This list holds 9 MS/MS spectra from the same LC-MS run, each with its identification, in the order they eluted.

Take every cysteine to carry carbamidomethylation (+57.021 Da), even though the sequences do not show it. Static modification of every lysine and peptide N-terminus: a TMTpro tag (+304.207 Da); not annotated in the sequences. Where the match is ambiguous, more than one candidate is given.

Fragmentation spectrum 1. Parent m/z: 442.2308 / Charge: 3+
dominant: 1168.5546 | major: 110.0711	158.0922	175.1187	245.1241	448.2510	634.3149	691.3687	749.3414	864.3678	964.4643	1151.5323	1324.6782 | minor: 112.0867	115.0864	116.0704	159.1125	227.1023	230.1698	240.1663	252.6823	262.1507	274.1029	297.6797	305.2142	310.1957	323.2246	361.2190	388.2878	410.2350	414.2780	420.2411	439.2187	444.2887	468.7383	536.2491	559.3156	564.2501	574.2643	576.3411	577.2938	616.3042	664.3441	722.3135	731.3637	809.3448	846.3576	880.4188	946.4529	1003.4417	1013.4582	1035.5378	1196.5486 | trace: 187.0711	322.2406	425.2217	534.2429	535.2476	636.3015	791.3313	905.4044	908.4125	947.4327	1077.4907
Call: RDDGESVSR (99%)
Ions assigned:
- Imm-R-NH3, 112.0867
- y1-NH3, 158.0922
- y1, 175.1187
- internal GE, 187.0711
- y2-NH3, 245.1241
- y2, 262.1507
- internal GES, 274.1029
- intact tag, 305.2142
- y3, 361.2190
- b5^2, 439.2187
- y4, 448.2510
- b2-NH3, 559.3156
- b2, 576.3411
- y5, 577.2938
- y6-H2O, 616.3042
- y6, 634.3149
- b3, 691.3687
- b4-NH3, 731.3637
- y7, 749.3414
- y8-H2O, 846.3576
- y8, 864.3678
- b6-H2O, 946.4529
- b6-NH3, 947.4327
- b6, 964.4643
- precursor, 1324.6782

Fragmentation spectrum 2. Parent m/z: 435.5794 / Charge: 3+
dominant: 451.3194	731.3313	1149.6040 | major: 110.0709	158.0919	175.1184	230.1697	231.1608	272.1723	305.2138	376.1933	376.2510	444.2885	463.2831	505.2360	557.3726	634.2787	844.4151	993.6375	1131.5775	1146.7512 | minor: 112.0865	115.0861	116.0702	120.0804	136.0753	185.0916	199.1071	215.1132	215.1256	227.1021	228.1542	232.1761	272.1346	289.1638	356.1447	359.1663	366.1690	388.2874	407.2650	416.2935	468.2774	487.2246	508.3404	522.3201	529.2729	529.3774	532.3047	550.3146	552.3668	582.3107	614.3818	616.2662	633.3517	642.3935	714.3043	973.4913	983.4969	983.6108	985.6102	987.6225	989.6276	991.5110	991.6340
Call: RLPEESGGR (99%)
Ions assigned:
- Imm-R-NH3, 112.0865
- y1-NH3, 158.0919
- y1, 175.1184
- y2-NH3, 215.1132
- b1^2, 231.1608
- y3-NH3, 272.1346
- y3, 289.1638
- intact tag, 305.2138
- internal PEE, 356.1447
- y4-NH3, 359.1663
- y7^2, 366.1690
- y4, 376.1933
- y5-H2O, 487.2246
- y5, 505.2360
- b2-NH3, 557.3726
- y6-H2O, 616.2662
- y6, 634.2787
- y7-NH3, 714.3043
- y7, 731.3313
- y8, 844.4151

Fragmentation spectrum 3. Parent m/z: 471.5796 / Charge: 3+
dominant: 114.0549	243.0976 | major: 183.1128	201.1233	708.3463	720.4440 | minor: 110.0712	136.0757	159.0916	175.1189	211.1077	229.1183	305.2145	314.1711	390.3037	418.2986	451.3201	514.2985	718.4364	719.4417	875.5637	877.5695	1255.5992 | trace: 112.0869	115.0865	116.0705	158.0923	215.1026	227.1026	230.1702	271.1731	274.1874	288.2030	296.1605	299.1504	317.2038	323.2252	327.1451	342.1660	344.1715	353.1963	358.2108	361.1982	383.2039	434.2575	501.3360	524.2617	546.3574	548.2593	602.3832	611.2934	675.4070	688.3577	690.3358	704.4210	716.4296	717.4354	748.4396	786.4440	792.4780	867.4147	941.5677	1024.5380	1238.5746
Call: ERDPSYWR (90%)
Ions assigned:
- Imm-R-NH3, 112.0869
- Imm-Y, 136.0757
- y1-NH3, 158.0923
- Imm-W, 159.0916
- y1, 175.1189
- intact tag, 305.2145
- y2-NH3, 344.1715
- b3^2, 353.1963
- y2, 361.1982
- b1, 434.2575
- y3, 524.2617
- y4, 611.2934
- b3-NH3, 688.3577
- y5-H2O, 690.3358
- y5, 708.3463

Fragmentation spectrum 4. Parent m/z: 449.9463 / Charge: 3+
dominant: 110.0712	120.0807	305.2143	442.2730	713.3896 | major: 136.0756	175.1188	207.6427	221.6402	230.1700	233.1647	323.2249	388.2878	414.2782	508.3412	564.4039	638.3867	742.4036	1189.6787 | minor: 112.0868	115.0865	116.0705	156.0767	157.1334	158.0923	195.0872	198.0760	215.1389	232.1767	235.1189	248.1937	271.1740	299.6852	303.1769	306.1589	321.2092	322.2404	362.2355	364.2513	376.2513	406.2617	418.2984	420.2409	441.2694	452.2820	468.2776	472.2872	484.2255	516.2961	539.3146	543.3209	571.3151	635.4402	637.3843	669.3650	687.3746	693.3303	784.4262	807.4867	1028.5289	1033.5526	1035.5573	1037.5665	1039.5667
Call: HVGDALK (98%)
Ions assigned:
- Imm-H, 110.0712
- b1^2, 221.6402
- b2^2, 271.1740
- b3^2, 299.6852
- intact tag, 305.2143
- a1, 414.2782
- b1, 442.2730
- y2, 564.4039
- y3, 635.4402
- b4, 713.3896
- b5, 784.4262
- y5, 807.4867

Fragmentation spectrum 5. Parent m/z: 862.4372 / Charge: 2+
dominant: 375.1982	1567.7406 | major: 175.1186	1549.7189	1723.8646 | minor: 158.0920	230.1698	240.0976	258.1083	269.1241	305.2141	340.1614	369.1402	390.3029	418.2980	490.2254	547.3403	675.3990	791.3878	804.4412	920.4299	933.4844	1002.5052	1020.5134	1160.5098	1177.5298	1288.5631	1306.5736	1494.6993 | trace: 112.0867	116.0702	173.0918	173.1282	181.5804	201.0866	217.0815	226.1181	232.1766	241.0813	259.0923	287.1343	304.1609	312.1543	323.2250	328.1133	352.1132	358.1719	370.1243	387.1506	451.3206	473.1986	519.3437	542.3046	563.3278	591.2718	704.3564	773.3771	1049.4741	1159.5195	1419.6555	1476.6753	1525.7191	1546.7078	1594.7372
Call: LEQEESLTDAER (99%)
Ions assigned:
- Imm-R-NH3, 112.0867
- y1-NH3, 158.0920
- internal AE-CO, 173.0918
- y1, 175.1186
- internal AE, 201.0866
- internal ES, 217.0815
- internal EQ-H2O, 240.0976
- internal EE-H2O, 241.0813
- internal EQ, 258.1083
- internal EE, 259.0923
- y2-NH3, 287.1343
- y2, 304.1609
- intact tag, 305.2141
- y3-NH3, 358.1719
- internal EQE-H2O, 369.1402
- y3, 375.1982
- internal EQE, 387.1506
- a1, 390.3029
- b1, 418.2980
- y4-NH3, 473.1986
- y4, 490.2254
- a2, 519.3437
- b2, 547.3403
- y5, 591.2718
- b3, 675.3990
- y6, 704.3564
- y7-H2O, 773.3771
- y7, 791.3878
- b4, 804.4412
- y8, 920.4299
- b5, 933.4844
- b6-H2O, 1002.5052
- b6, 1020.5134
- y9, 1049.4741
- y10-H2O, 1159.5195
- y10-NH3, 1160.5098
- y10, 1177.5298
- y11-H2O, 1288.5631
- y11, 1306.5736
- precursor, 1723.8646

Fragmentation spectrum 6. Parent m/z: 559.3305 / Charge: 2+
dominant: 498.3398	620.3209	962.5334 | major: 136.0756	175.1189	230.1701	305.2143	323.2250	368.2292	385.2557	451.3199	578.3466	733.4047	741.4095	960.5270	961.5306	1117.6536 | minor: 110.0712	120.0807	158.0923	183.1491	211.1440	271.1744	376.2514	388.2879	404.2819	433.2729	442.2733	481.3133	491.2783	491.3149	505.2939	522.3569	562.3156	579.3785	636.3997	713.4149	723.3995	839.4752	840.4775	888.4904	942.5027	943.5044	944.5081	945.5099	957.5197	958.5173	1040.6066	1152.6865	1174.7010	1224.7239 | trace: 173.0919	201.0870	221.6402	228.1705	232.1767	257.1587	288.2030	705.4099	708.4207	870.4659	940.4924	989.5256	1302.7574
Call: AEDLPLR (99%)
Ions assigned:
- y1-NH3, 158.0923
- y1, 175.1189
- y2-NH3, 271.1744
- y2, 288.2030
- intact tag, 305.2143
- y3-NH3, 368.2292
- b1, 376.2514
- y3, 385.2557
- y4-NH3, 481.3133
- y4, 498.3398
- b2, 505.2939
- b3, 620.3209
- a4, 705.4099
- b4, 733.4047
- precursor, 1117.6536
Further peaks fit a co-eluting peptide: VSSYVAEGGAK, charge 3, m/z 559.32; its peaks: y1 451.3199, b2 491.3149, y2 522.3569, b3 578.3466, y3 579.3785, y4 636.3997, b4 741.4095, b5 840.4775

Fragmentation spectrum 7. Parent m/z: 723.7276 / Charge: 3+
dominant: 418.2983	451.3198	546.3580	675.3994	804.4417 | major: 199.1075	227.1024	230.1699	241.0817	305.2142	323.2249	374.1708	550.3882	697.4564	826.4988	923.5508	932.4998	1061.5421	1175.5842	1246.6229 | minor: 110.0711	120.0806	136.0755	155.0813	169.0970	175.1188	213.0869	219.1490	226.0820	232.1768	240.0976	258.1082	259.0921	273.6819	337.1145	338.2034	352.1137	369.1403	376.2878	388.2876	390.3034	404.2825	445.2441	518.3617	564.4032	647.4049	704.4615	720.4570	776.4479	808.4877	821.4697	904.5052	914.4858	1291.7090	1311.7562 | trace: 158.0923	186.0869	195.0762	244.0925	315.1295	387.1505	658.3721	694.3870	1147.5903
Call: LQEEQENAPEFVK (99%)
Ions assigned:
- Imm-F, 120.0806
- internal NA-CO, 158.0923
- internal AP, 169.0970
- internal NA, 186.0869
- internal PE-CO, 199.1075
- internal EN-H2O, 226.0820
- internal PE, 227.1024
- internal QE-H2O, 240.0976
- internal EE-H2O, 241.0817
- internal EN, 244.0925
- internal QE, 258.1082
- internal EE, 259.0921
- intact tag, 305.2142
- internal ENA, 315.1295
- internal QEE-H2O, 369.1403
- internal PEF, 374.1708
- internal QEE, 387.1505
- a1, 390.3034
- b1, 418.2983
- y1, 451.3198
- a2, 518.3617
- b2, 546.3580
- y2, 550.3882
- a3, 647.4049
- b3-NH3, 658.3721
- b3, 675.3994
- y3, 697.4564
- a4, 776.4479
- b4, 804.4417
- y4-H2O, 808.4877
- y4, 826.4988
- a5, 904.5052
- b5-H2O, 914.4858
- y5, 923.5508
- b5, 932.4998
- b6, 1061.5421
- a7, 1147.5903
- b7, 1175.5842
- b8, 1246.6229

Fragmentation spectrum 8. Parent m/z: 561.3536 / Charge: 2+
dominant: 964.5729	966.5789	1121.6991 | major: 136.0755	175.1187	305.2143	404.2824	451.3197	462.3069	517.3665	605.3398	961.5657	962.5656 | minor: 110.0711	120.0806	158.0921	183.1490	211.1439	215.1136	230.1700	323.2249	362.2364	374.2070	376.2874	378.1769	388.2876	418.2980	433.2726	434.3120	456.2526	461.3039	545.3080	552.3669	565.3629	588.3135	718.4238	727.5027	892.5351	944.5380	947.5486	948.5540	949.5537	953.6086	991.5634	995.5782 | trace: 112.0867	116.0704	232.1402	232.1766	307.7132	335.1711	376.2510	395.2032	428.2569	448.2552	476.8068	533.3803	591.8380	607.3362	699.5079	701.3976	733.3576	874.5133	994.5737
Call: VIPLYGR (99%)
Ions assigned:
- Imm-R-NH3, 112.0867
- Imm-Y, 136.0755
- y1-NH3, 158.0921
- y1, 175.1187
- y2-NH3, 215.1136
- y2, 232.1402
- intact tag, 305.2143
- internal PLY, 374.2070
- a1, 376.2874
- y3-NH3, 378.1769
- y3, 395.2032
- b1, 404.2824
- b2, 517.3665
- y5-NH3, 588.3135
- y5, 605.3398
- a4, 699.5079
- y6-NH3, 701.3976
- y6, 718.4238
- b4, 727.5027
- precursor, 1121.6991

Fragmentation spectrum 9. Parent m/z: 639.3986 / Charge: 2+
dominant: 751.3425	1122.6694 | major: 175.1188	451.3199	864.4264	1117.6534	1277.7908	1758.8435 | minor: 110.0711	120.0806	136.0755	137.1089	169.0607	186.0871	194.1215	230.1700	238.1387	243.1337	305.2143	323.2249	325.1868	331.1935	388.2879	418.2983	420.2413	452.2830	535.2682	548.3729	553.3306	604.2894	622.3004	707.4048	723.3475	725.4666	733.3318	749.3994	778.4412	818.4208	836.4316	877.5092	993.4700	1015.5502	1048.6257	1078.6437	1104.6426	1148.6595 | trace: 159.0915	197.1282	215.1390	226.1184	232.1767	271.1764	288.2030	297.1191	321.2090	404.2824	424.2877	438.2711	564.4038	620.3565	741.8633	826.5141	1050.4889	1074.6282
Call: FTPGAVLLR (90%)
Ions assigned:
- Imm-F, 120.0806
- y1, 175.1188
- y2-NH3, 271.1764
- y2, 288.2030
- intact tag, 305.2143
- a1, 424.2877
- b1, 452.2830
- b2, 553.3306
- b4, 707.4048
- y7, 725.4666
- b5, 778.4412
- y8, 826.5141
- b6, 877.5092
- precursor, 1277.7908

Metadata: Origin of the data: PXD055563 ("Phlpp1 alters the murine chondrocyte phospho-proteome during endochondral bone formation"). The sample derives from Mus musculus. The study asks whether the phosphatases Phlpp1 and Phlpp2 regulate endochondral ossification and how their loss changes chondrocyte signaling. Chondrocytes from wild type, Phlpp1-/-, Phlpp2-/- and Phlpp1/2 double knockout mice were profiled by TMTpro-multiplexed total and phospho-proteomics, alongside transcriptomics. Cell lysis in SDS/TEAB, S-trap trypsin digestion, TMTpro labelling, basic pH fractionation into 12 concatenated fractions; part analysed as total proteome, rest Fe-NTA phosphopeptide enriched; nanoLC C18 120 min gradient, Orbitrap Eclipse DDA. Recorded for this sample: material: chondrocytes; extract: total protein (unenriched); fraction: 06. Proteolytic enzyme: trypsin.